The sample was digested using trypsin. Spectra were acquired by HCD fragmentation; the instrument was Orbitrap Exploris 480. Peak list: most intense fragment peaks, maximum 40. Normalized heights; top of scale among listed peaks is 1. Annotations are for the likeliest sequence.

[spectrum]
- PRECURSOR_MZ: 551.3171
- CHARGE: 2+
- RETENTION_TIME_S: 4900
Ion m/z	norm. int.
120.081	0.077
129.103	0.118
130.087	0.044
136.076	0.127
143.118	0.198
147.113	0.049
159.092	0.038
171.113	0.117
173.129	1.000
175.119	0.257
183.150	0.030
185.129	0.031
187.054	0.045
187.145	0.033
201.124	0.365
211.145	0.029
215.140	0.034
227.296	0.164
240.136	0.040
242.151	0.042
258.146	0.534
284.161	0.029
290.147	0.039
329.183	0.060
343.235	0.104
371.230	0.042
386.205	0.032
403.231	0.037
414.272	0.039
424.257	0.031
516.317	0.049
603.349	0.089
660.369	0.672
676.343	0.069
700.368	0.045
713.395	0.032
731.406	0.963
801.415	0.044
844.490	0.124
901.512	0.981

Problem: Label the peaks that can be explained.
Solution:
mz,ion
175.12,y(1) +R
290.15,y(2) +D
403.23,y(3) +L
516.32,y(4) +L
603.35,y(5) +S
660.37,y(6) +G
731.41,y(7) +A
844.49,y(8) +L
901.51,y(9) +G
201.12,b(2) +SL
258.15,b(3) +G
371.23,b(4) +L
386.21,y(3)-NH3
713.40,y(7)-H2O
240.14,b(3)-H2O
424.26,b(5)-H2O
173.13,a(2)
343.24,a(4)
143.12,int(LG-CO)
171.11,int(LG)
185.13,int(LA)
242.15,int(GLA)
329.18,int(LAGS)

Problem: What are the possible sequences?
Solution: SLGLAGSLLDR
P(correct): 0.99